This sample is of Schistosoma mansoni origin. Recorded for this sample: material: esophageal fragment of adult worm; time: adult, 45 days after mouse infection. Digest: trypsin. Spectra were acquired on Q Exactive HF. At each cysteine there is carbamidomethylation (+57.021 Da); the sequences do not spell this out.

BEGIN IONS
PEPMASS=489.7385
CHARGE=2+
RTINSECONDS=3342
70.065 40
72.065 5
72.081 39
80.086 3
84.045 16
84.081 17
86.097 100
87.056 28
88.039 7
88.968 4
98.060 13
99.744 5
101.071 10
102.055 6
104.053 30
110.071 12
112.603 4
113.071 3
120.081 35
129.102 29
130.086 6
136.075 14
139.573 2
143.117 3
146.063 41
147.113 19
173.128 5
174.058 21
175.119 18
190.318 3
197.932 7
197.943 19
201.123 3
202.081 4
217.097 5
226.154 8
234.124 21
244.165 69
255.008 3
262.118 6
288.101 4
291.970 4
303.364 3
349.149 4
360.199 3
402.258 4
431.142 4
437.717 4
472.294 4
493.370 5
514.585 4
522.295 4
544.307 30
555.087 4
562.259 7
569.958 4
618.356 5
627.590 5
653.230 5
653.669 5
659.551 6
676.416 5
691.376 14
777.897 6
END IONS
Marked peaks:
  147.113 y1+ +K
  244.165 y2+ +P
  544.307 y5+ +SNV
  691.376 y6+ +F
  174.058 b1+ +(ac)-M
  288.101 b2+ +N
  129.102 y1-H2O+
  130.086 y1-NH3+
  226.154 y2-H2O+
  146.063 a1+
  202.081 SN internal
  234.124 NF-CO internal
  262.118 NF internal
  349.149 NFS internal
  70.065 immonium P
  72.081 immonium V
  84.081 immonium K-NH3
  87.056 immonium N
  104.053 immonium M
  120.081 immonium F
Rank 1: (ac)-MNFSNVPK (prob. 99%)
Modified residues: acetylation on the N-terminus | Theoretical neutral mass: 977.4641 Da | Protein: Vta1 domain-containing protein (G4VTT5) | Location: 1-8 | Stretches of unproven order: S4-V6